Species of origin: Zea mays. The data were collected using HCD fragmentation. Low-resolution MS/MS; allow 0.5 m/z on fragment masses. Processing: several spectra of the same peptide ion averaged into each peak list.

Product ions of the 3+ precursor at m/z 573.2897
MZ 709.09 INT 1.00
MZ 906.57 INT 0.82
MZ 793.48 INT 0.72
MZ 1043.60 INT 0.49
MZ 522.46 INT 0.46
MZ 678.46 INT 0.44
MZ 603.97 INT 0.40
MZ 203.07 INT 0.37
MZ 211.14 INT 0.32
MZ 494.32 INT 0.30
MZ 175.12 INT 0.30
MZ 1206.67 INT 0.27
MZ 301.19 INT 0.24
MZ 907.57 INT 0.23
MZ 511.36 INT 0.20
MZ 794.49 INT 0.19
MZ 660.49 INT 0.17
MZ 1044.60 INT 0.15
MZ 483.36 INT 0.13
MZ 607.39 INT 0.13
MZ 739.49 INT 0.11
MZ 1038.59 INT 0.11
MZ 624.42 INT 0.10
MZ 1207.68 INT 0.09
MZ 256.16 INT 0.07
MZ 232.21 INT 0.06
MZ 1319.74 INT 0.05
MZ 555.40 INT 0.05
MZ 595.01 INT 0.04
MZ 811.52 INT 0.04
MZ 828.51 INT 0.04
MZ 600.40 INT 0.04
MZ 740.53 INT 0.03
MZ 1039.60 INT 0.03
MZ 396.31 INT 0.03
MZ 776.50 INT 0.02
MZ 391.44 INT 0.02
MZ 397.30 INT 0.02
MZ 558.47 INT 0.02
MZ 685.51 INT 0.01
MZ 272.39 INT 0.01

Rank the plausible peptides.
SDVPLYHLDAIDFGR
P(correct): 0.99

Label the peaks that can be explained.
232.21: y2 +GR, 494.32: y4 +DF, 607.39: y5 +I, 678.46: y6 +A, 793.48: y7 +D, 906.57: y8 +L, 1043.60: y9 +H, 522.46: y9 2+, 1206.67: y10 +Y, 603.97: y10 2+, 1319.74: y11 +L, 660.49: y11 2+, 709.09: y12 2+ +P, 203.07: b2 +SD, 776.50: y7-NH3, 595.01: y10-H2O 2+, 175.12: y1 or a2, 1044.60: y9 M+1, 1207.68: y10 M+1

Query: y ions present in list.
y2, y4, y5, y6, y7, y8, y9, y10, y11 and y12.

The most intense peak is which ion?
m/z: 709.09 | Ion: y12 2+ | Description: the last 12 residues (PLYHLDAIDFGR), charge 2+